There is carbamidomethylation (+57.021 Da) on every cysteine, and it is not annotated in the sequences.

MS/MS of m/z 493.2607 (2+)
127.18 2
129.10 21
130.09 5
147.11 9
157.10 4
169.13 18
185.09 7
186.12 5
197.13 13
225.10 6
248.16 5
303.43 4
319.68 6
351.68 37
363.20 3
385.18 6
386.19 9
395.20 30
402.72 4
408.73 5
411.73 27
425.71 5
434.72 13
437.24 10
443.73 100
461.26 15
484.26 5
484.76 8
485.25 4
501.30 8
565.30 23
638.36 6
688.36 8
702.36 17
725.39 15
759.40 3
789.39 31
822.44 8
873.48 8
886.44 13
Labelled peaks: [(147.11, "y1 +K"), (248.16, "y2 +T"), (395.20, "y3 +M(ox)"), (565.30, "y5 +AV"), (702.36, "y6 +H"), (351.68, "y6^2+"), (789.39, "y7 +S"), (886.44, "y8 +P"), (443.73, "y8^2+"), (197.13, "b2 +VP"), (129.10, "y1-H2O"), (130.09, "y1-NH3"), (501.30, "y5-CH4SO"), (638.36, "y6-CH4SO"), (319.68, "y6-CH4SO^2+"), (725.39, "y7-CH4SO"), (386.19, "y7-H2O^2+"), (822.44, "y8-CH4SO"), (411.73, "y8-CH4SO^2+"), (434.72, "y8-H2O^2+"), (169.13, "a2"), (461.26, "parent-CH4SO^2+"), (484.26, "parent-H2O^2+"), (157.10, "int. PS-CO"), (185.09, "int. PS"), (225.10, "int. SH")]
Peptide call: VPSHAVM(ox)TK
Reliability: 99%
Modified residues: oxidation on M7
Elemental formula: C42H72N12O13S
Monoisotopic mass: 984.5063 Da
Precursor mass error: +0.6 ppm
Share of listed intensity explained: 86%
Neutral mass: 984.507 Da
Order not shown by the fragments: A5-V6

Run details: Enzymatic digestion was performed using trypsin. Fragmentation method: HCD.